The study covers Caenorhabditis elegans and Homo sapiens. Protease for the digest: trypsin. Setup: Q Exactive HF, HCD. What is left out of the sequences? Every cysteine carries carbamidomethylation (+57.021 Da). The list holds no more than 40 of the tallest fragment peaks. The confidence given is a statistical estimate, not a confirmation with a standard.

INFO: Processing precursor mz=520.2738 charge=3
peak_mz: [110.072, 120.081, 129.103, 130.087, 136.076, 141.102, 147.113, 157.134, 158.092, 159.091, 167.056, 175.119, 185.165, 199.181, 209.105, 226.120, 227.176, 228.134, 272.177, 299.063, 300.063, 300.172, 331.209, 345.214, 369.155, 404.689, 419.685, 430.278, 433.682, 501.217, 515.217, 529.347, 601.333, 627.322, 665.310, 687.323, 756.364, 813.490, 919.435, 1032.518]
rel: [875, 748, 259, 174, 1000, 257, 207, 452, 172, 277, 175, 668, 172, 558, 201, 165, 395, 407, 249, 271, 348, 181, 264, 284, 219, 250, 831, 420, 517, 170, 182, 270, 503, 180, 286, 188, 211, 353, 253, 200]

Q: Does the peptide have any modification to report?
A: None to report.

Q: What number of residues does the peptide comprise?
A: It contains 12 residues.

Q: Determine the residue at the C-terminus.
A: R, arginine.

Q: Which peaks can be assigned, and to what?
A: H immonium (110.072) | Y immonium (136.076) | y1-NH3 (158.092) | W immonium (159.091) | y1 (175.119) | b2 (228.134) | y5 (627.322) | y6 (756.364) | y7 (919.435) | y8 (1032.518)

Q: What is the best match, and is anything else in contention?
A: VQIWLYEDVTHR
Match confidence: very high

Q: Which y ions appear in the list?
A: y1, y5, y6, y7 and y8.

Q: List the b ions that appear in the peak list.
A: b2.

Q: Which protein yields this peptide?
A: Probable small nuclear ribonucleoprotein E (snr-6, Q9XTU6, Caenorhabditis elegans), residues 27 to 38.

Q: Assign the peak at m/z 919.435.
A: The identity of the m/z 919.435 peak is y7: the last 7 residues (YEDVTHR), charge 1+.